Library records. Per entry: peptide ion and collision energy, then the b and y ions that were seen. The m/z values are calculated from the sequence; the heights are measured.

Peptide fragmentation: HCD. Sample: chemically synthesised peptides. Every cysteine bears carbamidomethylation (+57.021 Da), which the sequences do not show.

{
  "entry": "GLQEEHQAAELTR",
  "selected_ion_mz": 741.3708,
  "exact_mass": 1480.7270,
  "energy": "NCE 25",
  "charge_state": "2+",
  "mass": [925.485,656.318,788.426,660.367,694.315,1183.570,822.374,1054.528,389.251,589.330,299.171,1093.491,893.411,463.246,428.214,518.293,557.257,592.289,175.119,964.448,712.860,171.113,276.167,527.767,1206.575,1307.623,654.315,1311.629],
  "int": [100,84,79,62,49,49,40,36,33,33,27,27,25,24,23,23,23,22,21,21,14,13,12,11,7,7,6,6],
  "annotation": ["y8","y11^2","y7","y6","b6","y10","b7","y9","y3","y5","b3","b10","b8","y8^2","b4","y4","b5","y10^2","y1","b9","y12^2","b2","y2","y9^2","b11","b12","b12^2","y11"]
}

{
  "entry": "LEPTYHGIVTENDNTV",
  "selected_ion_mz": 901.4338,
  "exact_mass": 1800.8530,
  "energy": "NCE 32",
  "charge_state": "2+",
  "mass": [243.134,1010.531,219.134,911.462,798.378,741.357,1240.621,1469.691,780.370,1354.664,1559.734,110.071,1111.578,1583.734,333.177,604.298,118.086,1198.570,441.234,562.247,792.337,1361.633,681.320,735.349,448.204],
  "int": [100,78,77,71,50,48,24,23,22,19,19,15,13,12,10,10,9,7,6,5,5,5,4,4,3],
  "annotation": ["b2","b9","y2","b8","b7","b6","b11","b13","y14^2","b12","y14","immonium H","b10","b14","y3","b5","y1","y11","b4","y5","y7","y12","y12^2","b13^2","y4"]
}

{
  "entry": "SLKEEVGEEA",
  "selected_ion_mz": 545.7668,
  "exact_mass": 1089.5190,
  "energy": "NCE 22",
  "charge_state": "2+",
  "mass": [872.436,501.243,686.372,890.410,219.098,436.722,405.162,201.123,587.304,743.393,1001.479,504.230,762.315,329.218,458.261,348.140,372.200,633.273],
  "int": [100,88,67,44,39,28,26,23,18,16,13,12,7,5,5,4,2,2],
  "annotation": ["b8","b9^2","b6","y8","y2","b8^2","y4","b2","b5","b7","b9","y5","y7","b3","b4","y3","b7^2","y6"]
}

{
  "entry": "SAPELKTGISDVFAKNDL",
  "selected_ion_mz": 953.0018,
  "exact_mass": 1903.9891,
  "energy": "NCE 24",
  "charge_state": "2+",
  "mass": [873.967,887.455,489.267,560.304,1279.653,829.941,707.372,498.256,727.398,897.504,1008.500,1178.605,1416.737,760.920,806.441,1198.631,1345.700,385.172,1099.563,1407.748,626.351,772.920,921.468,361.172,704.378,784.420,909.486,1520.832,159.076,561.295,599.819,708.872,984.536,1121.584,1544.832,256.129],
  "int": [100,46,18,18,16,14,13,12,10,10,10,10,10,9,9,9,9,8,7,7,4,4,4,3,3,3,3,3,2,2,2,2,2,2,2,1],
  "annotation": ["y16^2","b17^2","y4","y5","y12","b16^2","y6","b5","b7","b9","y9","y11","b14","y14^2","y7","b12","b13","b4","b11","y13","b6","b15^2","y8","y3","y13^2","b8","y17^2","y14","b2","y10^2","b12^2","b14^2","b10","y10","b15","b3"]
}

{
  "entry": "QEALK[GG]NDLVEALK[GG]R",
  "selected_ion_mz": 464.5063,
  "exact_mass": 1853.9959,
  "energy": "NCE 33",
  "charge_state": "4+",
  "mass": [730.421,601.378,417.257,530.341,175.119,829.489,329.146,442.230,258.108,684.367,265.674,415.248,365.714,457.222,942.573,1057.600],
  "int": [100,71,40,34,24,22,13,9,8,6,4,4,3,3,3,3],
  "annotation": ["y5","y4","y2","y3","y1","y6","b3","b4","b2","b5","y3^2","y6^2","y5^2","b7^2","y7","y8"]
}

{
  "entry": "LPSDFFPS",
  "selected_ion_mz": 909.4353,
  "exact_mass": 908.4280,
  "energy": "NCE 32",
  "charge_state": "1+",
  "mass": [203.103,413.203,560.271,707.340,350.171,211.144,298.176,796.351],
  "int": [100,85,82,66,31,19,15,4],
  "annotation": ["y2","b4","b5","b6","y3","b2","b3","y7"]
}

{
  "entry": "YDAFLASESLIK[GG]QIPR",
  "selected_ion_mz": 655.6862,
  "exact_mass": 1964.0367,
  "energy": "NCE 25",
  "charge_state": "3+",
  "mass": [279.098,843.981,734.928,272.172,678.386,350.135,808.462,755.452,513.314,642.867,901.494,378.230,385.256,534.830,1068.652,1210.599,497.203,1197.695,434.772,175.119],
  "int": [100,95,93,92,83,66,61,58,50,42,40,23,20,20,15,15,14,14,9,8],
  "annotation": ["b2","y14^2","y12^2","y2","y11^2","b3","y13^2","y5","y4","y10^2","y15^2","y5^2","y3","y8^2","y8","b11","b4","y9","y6^2","y1"]
}

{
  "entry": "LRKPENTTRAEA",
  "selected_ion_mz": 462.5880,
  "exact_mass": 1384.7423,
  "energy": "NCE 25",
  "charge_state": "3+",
  "mass": [547.283,648.331,762.374,312.695,648.855,369.716,398.287,624.383,270.192,420.240,446.236,494.738,558.786,891.417,248.174,324.669,548.815,584.333,636.836,738.426,381.691,470.764,219.098],
  "int": [100,95,58,34,34,29,29,29,28,26,22,18,12,11,9,8,6,6,6,6,5,5,3],
  "annotation": ["y5","y6","y7","b5^2","b11^2","b6^2","b3","b5","b2","b7^2","y4","y9^2","y10^2","y8","b4^2","y6^2","b9^2","b10^2","y11^2","b6","y7^2","b8^2","y2"]
}

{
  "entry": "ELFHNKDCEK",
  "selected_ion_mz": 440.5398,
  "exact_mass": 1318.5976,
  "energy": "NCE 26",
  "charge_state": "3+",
  "mass": [539.243,465.709,397.179,587.253,551.213,793.351,595.785,147.113,436.186,243.134,340.158,679.308,276.110],
  "int": [100,78,33,28,25,19,15,14,13,6,6,6,2],
  "annotation": ["y8^2","y7^2","y6^2","b9^2","y4","y6","y9^2","y1","y3","b2","y5^2","y5","y4^2"]
}

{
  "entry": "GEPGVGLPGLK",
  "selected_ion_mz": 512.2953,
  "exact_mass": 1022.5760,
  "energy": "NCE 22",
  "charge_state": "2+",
  "mass": [419.263,837.519,584.377,187.071,440.214,414.271,740.466],
  "int": [100,7,6,4,3,2,2],
  "annotation": ["y9^2","y9","y6","b2","b5","y4","y8"]
}